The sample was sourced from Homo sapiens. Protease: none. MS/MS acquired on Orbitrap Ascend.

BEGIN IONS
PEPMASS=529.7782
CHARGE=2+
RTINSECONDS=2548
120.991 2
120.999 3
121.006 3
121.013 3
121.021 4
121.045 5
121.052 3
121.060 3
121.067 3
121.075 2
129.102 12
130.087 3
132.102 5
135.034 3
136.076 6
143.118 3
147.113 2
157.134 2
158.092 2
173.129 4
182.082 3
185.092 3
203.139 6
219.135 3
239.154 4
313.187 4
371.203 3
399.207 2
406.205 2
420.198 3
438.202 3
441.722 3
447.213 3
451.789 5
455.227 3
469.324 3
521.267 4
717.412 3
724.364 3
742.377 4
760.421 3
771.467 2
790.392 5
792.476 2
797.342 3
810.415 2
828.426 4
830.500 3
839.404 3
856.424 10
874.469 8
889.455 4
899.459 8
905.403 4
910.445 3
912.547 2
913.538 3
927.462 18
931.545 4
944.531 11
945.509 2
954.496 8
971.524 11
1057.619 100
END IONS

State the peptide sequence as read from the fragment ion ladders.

The precursor at m/z 529.7782 with charge 2+ has a neutral mass of 1057.542 Da.

Reading the y ions from the C-terminus, with water plus a proton (19.018) as the start:
y1 132.102: +113.084 = L/I
y2 203.139: +71.037 = A
y? 760.421: +557.282 = an unassigned stretch
y? 874.469: +114.048 = N
y? 971.524: +97.055 = P
Spacing between the final y ion and MH+: 87.03 = S

b ladder from the N-terminus, baseline proton = 1.007:
b2 185.092: +184.085 = a gap consistent with P + S
b? 742.377: +557.285 = an unassigned stretch
b? 856.424: +114.047 = N
b? 927.462: +71.038 = A
The whole peptide (MH+ - H2O) lies 113.08 above the last b ion, matching L/I

b 742.377 plus y 760.421 differs from the neutral mass plus two protons by 443.24 = an unassigned stretch

Result: SPN[443.24]NAL, incomplete where a mass is shown. L is written for L/I.

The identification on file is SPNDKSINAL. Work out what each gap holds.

The gap of 443.24 is DKSI, calculated 443.238.
Total: 1057.540 Da calculated, 1057.542 Da from the precursor.

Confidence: 0.99
Ions assigned: 927.462 b9 | 971.524 y9 | 856.424 b8 | 874.469 y8 | 899.459 a9 | 954.496 y9-NH3 | 203.139 y2 | 132.102 y1 | 521.267 precursor-NH3^2 | 828.426 a8 | 742.377 b7 | 455.227 b9-H2O^2 | 420.198 b8-NH3^2 | 839.404 b8-NH3 | 185.092 b2 | 724.364 b7-H2O | 910.445 b9-NH3 | 760.421 y7